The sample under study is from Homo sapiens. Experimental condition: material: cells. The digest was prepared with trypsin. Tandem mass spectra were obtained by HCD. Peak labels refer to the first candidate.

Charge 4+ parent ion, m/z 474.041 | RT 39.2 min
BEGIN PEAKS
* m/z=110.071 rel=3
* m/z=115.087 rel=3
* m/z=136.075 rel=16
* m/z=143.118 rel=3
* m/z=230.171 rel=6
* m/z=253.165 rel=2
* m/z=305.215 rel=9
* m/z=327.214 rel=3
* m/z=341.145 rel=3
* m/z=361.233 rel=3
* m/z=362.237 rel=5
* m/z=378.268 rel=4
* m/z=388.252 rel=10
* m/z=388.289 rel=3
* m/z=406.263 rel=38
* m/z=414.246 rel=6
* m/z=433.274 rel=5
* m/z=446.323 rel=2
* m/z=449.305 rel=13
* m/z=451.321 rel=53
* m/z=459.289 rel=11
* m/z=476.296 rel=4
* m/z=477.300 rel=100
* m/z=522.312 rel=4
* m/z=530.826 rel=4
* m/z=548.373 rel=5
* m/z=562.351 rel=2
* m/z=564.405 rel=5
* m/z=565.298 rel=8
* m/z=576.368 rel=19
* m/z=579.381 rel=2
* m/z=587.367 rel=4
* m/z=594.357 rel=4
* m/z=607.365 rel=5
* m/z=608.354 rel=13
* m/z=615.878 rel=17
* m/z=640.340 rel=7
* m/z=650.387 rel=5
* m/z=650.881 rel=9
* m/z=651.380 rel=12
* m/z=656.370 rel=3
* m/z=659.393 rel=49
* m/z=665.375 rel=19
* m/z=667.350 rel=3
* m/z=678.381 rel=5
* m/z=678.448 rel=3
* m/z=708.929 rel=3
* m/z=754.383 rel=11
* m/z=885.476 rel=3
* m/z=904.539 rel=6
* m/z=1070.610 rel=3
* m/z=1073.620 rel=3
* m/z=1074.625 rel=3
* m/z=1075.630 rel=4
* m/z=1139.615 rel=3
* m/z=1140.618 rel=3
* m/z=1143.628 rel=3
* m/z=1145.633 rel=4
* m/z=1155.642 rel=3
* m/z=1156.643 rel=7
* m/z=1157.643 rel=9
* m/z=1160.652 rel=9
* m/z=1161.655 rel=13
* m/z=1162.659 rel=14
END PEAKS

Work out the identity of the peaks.
y1 +K(tmtpro)	451.321
y2 +L	564.405
y3 +N	678.448
y5 +PE	904.539
y6²⁺ +R	530.826
y7²⁺ +I	587.367
y8²⁺ +G	615.878
y9²⁺ +S	659.393
y10²⁺ +V	708.929
b1 +(tmtpro)-T	406.263
b2 +A	477.300
b3 +V	576.368
b9²⁺	608.354
b10²⁺ +N	665.375
y6-NH3²⁺	522.312
y8-NH3²⁺	607.365
y9-H2O²⁺	650.387
y9-NH3²⁺	650.881
b2-H2O	459.289
b10-H2O²⁺	656.370
a1	378.268
a2	449.305
a3	548.373
int. GIR	327.214
int. PEN	341.145
int. SGIR	414.246
cleaved tag	305.215
y9-NH3²⁺ isotope	651.380

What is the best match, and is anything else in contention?
(tmtpro)-TAVSGIRPENLK(tmtpro)
Match probability: 99%